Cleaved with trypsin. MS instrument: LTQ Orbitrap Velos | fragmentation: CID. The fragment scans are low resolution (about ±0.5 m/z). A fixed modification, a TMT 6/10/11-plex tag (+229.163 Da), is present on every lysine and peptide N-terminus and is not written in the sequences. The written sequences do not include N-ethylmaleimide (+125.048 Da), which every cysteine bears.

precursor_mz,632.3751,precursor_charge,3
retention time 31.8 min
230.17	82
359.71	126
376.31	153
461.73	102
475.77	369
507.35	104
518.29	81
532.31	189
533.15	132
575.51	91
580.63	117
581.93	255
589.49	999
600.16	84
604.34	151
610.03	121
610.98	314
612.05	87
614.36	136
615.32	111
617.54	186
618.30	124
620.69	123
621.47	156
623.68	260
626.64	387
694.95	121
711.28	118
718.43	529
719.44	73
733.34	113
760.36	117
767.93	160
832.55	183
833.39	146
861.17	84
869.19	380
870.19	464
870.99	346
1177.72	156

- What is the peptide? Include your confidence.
  KFSEINPNMK (99%)

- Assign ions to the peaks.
  589.49 b(6)^2 | 718.43 y(4) | 626.64 precursor-18^3 | 475.77 b(4)^2 | 532.31 b(5)^2 | 832.55 y(5) | 621.47 y(3) | 1177.72 b(6) | 376.31 y(1) | 604.34 y(3)-17 | 359.71 y(4)^2 | 694.95 b(8)^2 | 760.36 b(9)^2 | 507.35 y(2) | 719.44 y(4) 13C

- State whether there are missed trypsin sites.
  The number of missed sites is 1: after K1.

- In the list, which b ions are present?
  b4, b5, b6, b8 and b9.

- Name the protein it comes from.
  Adhesion G protein-coupled receptor E5 (Adgre5, Q9Z0M6), residues 705 to 714.